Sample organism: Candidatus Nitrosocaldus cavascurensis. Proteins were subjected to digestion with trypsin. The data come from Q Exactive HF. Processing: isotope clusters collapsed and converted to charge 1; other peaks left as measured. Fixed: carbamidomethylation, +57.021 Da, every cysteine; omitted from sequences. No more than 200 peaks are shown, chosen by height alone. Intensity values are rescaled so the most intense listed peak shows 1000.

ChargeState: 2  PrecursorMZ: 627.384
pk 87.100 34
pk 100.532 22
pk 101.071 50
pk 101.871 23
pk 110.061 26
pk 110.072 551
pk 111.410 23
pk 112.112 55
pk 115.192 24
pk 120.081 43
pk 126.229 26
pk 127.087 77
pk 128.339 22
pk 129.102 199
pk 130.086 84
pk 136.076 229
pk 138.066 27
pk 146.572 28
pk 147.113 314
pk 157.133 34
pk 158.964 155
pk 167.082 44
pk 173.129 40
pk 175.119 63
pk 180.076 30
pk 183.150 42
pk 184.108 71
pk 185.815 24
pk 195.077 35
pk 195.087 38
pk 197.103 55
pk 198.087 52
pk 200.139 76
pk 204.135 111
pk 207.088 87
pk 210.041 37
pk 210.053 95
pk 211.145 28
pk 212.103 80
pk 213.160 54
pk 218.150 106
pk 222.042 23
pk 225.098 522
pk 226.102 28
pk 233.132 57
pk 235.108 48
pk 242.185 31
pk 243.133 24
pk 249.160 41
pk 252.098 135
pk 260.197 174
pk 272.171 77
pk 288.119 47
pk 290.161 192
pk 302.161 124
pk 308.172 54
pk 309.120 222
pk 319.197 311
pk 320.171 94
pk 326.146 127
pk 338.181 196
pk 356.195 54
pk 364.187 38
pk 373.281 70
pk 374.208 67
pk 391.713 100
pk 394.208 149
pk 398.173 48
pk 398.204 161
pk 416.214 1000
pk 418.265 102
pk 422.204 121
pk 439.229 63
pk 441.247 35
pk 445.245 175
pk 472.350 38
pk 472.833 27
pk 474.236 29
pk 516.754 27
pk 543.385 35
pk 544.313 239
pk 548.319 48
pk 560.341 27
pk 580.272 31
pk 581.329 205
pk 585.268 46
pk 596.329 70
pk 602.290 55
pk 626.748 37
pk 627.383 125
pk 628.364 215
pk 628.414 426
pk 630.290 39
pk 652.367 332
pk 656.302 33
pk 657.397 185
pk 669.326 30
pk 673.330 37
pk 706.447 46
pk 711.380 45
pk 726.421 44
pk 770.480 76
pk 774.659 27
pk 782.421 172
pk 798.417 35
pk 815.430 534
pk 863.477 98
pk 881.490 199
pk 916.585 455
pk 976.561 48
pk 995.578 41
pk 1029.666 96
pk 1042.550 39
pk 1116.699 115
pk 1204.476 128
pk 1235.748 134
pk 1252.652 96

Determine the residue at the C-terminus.
The residue is lysine (K).

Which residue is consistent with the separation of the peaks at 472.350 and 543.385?
Measured gap 71.035 versus residue mass 71.037: a match to alanine (A).

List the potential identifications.
HSIPLYAVIIK (prob. 0.99)

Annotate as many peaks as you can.
147.113 -> y1, 260.197 -> y2, 373.281 -> y3, 472.350 -> y4, 543.385 -> y5, 706.447 -> y6, 916.585 -> y8, 1029.666 -> y9, 1116.699 -> y10, 225.098 -> b2, 338.181 -> b3, 548.319 -> b5, 711.380 -> b6, 356.195 -> b6^2+, 782.421 -> b7, 391.713 -> b7^2+, 881.490 -> b8, 441.247 -> b8^2+, 129.102 -> y1-H2O, 130.086 -> y1-NH3, 242.185 -> y2-H2O, 207.088 -> b2-H2O, 320.171 -> b3-H2O, 863.477 -> b8-H2O, 976.561 -> b9-H2O, 197.103 -> a2, 627.383 -> parent^2+, 374.208 -> internal PLY, 445.245 -> internal PLYA, 544.313 -> internal PLYAV, 657.397 -> internal PLYAVI, 110.072 -> imm H, 136.076 -> imm Y, 226.102 -> b2 13C

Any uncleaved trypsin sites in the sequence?
It has none.

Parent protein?
DUF1512 domain-containing protein (NCAV_1076, A0A2K5ARH6), residues 336 to 346.

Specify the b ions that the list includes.
b2, b3, b5, b6, b7 and b8.